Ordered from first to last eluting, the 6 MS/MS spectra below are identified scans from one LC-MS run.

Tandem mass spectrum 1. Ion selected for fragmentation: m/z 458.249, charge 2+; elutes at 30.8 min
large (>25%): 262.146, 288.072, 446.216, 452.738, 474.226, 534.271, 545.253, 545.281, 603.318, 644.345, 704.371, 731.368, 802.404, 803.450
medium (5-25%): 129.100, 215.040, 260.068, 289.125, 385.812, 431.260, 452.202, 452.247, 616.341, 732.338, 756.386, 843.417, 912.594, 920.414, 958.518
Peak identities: 262.146 = y2, 474.226 = y4, 644.345 = y6, 731.368 = y7, 802.404 = y8
Best match: LASVAPDSR (0.99)
Bond coverage: 5 of 8

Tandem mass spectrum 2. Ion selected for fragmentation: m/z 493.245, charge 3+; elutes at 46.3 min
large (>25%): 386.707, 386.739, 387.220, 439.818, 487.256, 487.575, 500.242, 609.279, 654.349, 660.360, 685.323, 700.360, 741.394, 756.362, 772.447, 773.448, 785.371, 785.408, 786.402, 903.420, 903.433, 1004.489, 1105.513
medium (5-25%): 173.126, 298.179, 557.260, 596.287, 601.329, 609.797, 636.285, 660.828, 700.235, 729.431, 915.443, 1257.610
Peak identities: 557.260 = y4, 685.323 = y6, 756.362 = y7, 903.420 = y8, 1004.489 = y9, 1105.513 = y10, 609.797 = y11^2, 487.575 = prec-NH3^3
Best match: TGTITTFAGAHNMR (0.99)
Bond coverage: 7 of 13

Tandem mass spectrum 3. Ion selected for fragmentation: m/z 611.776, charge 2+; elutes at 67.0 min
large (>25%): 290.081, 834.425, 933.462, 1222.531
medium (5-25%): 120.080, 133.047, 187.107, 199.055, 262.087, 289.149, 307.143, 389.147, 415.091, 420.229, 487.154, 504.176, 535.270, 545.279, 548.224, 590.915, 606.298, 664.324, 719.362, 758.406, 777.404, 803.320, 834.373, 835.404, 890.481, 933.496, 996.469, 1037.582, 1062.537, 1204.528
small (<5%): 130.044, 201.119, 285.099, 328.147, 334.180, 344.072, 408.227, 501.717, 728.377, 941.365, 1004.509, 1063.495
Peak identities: 307.143 = y2, 420.229 = y3, 606.298 = y5, 719.362 = y6, 933.462 = y8, 290.081 = b2, 389.147 = b3, 504.176 = b4, 803.320 = b7, 262.087 = a2
Best match: C(cam)EVDLADIC(cam)K (0.99)
Bond coverage: 6 of 9

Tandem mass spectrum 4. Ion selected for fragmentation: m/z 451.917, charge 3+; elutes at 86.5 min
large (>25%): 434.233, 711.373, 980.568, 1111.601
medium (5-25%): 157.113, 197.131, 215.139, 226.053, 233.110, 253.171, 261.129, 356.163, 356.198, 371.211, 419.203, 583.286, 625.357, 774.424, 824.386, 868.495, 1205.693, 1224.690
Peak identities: 711.373 = y5, 356.198 = y5^2, 980.568 = y7, 1111.601 = y8, 1224.690 = y9, 434.233 = y3-NH3, 356.163 = b3-H2O, 625.357 = b5-H2O, 215.139 = a2
Best match: ELMLRPYLYR (0.90)
Bond coverage: 4 of 9

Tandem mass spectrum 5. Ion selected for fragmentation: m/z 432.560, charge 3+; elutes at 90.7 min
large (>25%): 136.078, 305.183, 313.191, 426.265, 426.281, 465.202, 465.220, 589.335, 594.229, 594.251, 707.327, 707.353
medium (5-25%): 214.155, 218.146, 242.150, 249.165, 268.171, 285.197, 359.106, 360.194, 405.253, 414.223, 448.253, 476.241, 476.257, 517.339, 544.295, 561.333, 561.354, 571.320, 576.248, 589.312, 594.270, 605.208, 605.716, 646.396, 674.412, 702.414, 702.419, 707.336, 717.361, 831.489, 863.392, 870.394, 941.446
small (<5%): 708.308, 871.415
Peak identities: 218.146 = y2, 305.183 = y3, 465.220 = y4, 594.251 = y5, 707.336 = y6, 870.394 = y7, 941.446 = y8, 242.150 = b3, 426.265 = b5, 589.335 = b6, 702.419 = b7, 576.248 = y5-H2O, 571.320 = b6-H2O, 214.155 = a3, 136.078 = imm. Y
Best match: IGALAYLEC(cam)SAK (0.99)
Bond coverage: 8 of 11

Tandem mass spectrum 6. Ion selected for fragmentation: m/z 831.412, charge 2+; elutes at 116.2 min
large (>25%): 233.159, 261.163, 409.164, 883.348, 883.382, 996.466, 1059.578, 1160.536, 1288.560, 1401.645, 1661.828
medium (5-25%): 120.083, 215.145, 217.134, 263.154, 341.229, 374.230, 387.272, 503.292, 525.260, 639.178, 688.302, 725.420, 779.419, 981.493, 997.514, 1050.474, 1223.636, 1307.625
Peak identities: 883.382 = y7, 996.466 = y8, 1288.560 = y10, 1401.645 = y11, 261.163 = b2, 503.292 = b4, 779.419 = b6, 120.083 = imm. F
Best match: LFLEYLGEEYTER (0.90)
Bond coverage: 5 of 12

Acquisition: Source organism: Fasciola hepatica. Sample details: material: extracellular vesicles from excretory-secretory products; time: adult stage, 5 h culture; extract: gravity flow dialysis isolation. The digestion used trypsin.